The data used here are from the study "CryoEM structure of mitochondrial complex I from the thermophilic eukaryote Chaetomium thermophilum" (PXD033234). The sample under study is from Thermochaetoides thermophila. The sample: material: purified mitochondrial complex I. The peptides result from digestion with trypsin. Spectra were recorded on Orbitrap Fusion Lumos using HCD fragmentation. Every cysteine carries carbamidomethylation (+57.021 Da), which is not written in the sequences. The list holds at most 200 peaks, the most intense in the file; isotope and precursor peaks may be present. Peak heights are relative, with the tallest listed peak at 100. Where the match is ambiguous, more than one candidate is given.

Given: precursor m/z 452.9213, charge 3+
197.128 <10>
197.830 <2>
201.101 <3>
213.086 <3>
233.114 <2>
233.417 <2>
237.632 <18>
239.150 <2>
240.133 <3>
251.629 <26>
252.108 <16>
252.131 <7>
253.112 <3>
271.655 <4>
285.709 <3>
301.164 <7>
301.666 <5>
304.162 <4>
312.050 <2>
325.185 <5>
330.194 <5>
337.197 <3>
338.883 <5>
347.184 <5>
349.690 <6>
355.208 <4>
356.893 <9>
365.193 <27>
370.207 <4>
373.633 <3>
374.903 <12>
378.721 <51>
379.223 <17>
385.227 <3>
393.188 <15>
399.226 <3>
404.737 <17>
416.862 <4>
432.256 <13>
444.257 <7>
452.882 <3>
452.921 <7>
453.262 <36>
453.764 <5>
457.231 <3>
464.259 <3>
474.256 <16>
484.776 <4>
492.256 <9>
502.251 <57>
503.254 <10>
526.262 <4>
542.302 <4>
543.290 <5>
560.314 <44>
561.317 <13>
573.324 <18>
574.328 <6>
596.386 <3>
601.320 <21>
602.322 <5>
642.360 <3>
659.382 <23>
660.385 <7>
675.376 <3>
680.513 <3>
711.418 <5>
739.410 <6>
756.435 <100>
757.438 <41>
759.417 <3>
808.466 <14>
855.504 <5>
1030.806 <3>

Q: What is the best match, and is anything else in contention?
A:
* HNIHVPVQKER [confident, 99%]

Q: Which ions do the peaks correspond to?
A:
  197.128 int VP
  251.629 b4^2+
  252.108 b2
  252.131 b4^2+ M+1
  253.112 b2 M+1
  271.655 y4-H2O^2+
  301.164 b5^2+
  301.666 b5^2+ M+1
  304.162 y2
  325.185 int PVQ
  330.194 y5^2+
  337.197 a3
  347.184 b3-H2O
  349.690 b6^2+
  365.193 b3
  370.207 y6-NH3^2+
  378.721 y6^2+
  379.223 y6^2+ M+1
  399.226 b7^2+
  432.256 y3
  452.921 prec^3+
  464.259 int NIHV
  474.256 a4
  502.251 b4
  503.254 b4 M+1
  542.302 y4-H2O
  543.290 y4-NH3
  560.314 y4
  561.317 y4 M+1
  573.324 a5
  574.328 a5 M+1
  601.320 b5
  602.322 b5 M+1
  642.360 y5-NH3
  659.382 y5
  660.385 y5 M+1
  739.410 y6-NH3
  756.435 y6
  757.438 y6 M+1
  855.504 y7